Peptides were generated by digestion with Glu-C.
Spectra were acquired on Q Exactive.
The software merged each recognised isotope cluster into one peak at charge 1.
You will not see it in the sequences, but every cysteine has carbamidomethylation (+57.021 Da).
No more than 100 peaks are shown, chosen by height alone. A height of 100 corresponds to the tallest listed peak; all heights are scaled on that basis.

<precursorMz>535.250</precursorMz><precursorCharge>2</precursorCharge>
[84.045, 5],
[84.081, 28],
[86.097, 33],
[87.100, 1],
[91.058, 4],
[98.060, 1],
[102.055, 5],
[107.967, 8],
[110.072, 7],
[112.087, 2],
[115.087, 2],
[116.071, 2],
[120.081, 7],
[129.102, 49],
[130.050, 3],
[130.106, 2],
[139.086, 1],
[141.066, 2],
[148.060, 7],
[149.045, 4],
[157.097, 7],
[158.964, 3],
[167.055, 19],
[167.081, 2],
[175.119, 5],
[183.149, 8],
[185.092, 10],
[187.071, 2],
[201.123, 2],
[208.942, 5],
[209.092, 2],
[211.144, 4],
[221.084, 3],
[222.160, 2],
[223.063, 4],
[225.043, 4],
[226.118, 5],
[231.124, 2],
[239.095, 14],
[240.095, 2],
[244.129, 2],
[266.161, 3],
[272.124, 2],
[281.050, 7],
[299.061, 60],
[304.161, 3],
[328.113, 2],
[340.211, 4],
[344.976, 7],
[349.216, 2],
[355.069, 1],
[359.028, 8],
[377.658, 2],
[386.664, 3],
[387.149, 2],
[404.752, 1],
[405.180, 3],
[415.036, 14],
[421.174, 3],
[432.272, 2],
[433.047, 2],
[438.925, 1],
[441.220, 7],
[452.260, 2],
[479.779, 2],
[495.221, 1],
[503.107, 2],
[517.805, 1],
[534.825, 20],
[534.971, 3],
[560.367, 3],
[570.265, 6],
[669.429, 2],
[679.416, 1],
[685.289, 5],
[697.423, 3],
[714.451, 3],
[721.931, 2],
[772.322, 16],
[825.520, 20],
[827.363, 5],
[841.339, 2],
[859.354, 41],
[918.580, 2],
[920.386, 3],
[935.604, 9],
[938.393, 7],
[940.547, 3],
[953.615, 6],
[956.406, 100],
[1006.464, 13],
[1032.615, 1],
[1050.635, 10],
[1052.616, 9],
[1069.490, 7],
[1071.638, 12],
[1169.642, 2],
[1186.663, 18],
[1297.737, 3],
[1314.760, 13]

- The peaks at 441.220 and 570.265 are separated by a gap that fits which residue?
  With a residue mass of 129.043, glutamate (E) matches the gap of 129.045.

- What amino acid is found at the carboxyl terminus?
  That is glutamate (E).

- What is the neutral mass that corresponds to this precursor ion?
  Using (m/z − 1.00728) × 2, the mass is 1068.485 Da.

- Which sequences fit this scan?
  #1 IPSSDEHRE (99%)

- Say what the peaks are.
  y1 +E 148.060
y2 +R 304.161
y3 +H 441.220
y4 +E 570.265
y5 +D 685.289
y6 +S 772.322
y6++ 386.664
y7 +S 859.354
y8 +P 956.406
b2 +IP 211.144
y1-H2O 130.050
y6-H2O++ 377.658
y7-H2O 841.339
y7-H2O++ 421.174
y8-H2O 938.393
a2 183.149
p 1069.490
int(PSS) 272.124
int(PSSD) 387.149
imm E-H2O 84.045
imm L/I 86.097
imm E 102.055
imm H 110.072
imm R-NH3 112.087
imm L/I M+1 87.100

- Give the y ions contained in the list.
  y1, y2, y3, y4, y5, y6, y7 and y8.

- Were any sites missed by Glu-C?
  1, namely after E6.

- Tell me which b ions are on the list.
  b2.